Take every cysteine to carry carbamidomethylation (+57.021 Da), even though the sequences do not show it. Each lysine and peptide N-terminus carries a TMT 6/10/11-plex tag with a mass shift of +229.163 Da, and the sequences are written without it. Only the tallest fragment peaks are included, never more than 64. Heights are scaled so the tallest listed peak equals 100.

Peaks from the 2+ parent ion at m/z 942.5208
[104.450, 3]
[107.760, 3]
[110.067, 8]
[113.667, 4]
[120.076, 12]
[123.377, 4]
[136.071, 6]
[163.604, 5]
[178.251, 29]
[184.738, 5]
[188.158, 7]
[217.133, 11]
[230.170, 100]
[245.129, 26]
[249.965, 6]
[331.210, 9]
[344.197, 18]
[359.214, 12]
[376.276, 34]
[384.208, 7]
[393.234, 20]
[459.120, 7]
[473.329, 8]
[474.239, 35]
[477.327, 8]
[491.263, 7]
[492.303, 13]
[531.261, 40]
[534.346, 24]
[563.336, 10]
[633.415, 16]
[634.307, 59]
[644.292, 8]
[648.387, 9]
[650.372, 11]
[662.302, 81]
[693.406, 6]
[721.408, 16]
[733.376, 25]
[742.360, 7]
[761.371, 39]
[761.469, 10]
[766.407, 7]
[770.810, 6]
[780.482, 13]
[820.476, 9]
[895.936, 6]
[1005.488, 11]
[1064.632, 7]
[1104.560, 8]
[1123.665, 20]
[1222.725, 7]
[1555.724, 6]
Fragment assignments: {"int(PF-CO)": 217.133, "whole tag": 230.170, "int(PF)": 245.129, "int(VPF)": 344.197, "b(1)": 359.214, "y(1)": 376.276, "b(2)": 474.239, "y(2)": 477.327, "int(PFVF)": 491.263, "b(3)": 531.261, "y(3)": 534.346, "y(4)": 633.415, "a(4)": 634.307, "b(4)-H2O": 644.292, "b(4)": 662.302, "a(5)": 733.376, "b(5)": 761.371, "y(5)": 780.482, "b(7)": 1005.488, "b(8)": 1104.560, "y(8)": 1123.665}
Candidates, best first:
* EDGMVPFVFVGTK [very high, 99%]
Modified residues: only the fixed ones
Elemental formula: C82[13C]8H140N16[15N]2O23S
Monoisotopic mass: 1883.0269 Da
Mass error: +0.1 ppm
Backbone bonds with an ion: 11 of 12
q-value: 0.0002
Source protein: RNA-binding protein FXR1 (FXR1, P51114)
Residues: 329-341
Species: Homo sapiens
Precursor neutral mass: 1883.027 Da

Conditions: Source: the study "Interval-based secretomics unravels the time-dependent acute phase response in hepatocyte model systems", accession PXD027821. The analysed material came from Homo sapiens. Protease: trypsin. Acquisition instrument: Q Exactive.